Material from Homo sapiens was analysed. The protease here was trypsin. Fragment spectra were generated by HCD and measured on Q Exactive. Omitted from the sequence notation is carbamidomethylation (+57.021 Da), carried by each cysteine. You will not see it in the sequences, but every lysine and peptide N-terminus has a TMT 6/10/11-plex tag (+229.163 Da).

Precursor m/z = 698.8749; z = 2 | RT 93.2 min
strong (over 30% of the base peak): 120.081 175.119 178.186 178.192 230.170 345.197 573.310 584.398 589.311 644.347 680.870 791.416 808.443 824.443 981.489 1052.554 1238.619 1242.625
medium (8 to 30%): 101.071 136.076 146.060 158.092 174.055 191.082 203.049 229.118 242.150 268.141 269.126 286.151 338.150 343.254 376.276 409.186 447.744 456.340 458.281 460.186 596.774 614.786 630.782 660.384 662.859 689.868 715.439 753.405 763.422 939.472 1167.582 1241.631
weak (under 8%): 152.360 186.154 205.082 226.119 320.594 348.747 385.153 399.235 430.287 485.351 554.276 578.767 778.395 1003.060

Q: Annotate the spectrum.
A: 101.071 imm(Q), 120.081 imm(F), 158.092 y1-NH3, 175.119 y1, 229.118 internal-ID, 230.170 intact tag, 242.150 internal-LQ, 286.151 y2-NH3, 338.150 internal-FW[+3.9949], 345.197 b1, 399.235 y3-NH3, 409.186 internal-AFW[+3.9949], 430.287 a2, 458.281 b2, 573.310 b3, 589.311 y4-NH3, 644.347 b4, 689.868 precursor-H2O++, 753.405 y5, 763.422 a5, 791.416 b5, 824.443 y6, 939.472 y7, 981.489 b6, 1052.554 y8

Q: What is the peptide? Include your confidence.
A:
1. DIDAFW[+3.9949]LQR (high, 90%)

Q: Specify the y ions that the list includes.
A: y1, y5, y6, y7 and y8.

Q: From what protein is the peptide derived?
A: U5 small nuclear ribonucleoprotein 200 kDa helicase (SNRNP200, O75643), residues 262 to 270.

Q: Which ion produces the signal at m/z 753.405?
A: That peak, m/z 753.405, is y5: the last 5 residues (FWLQR), charge 1+.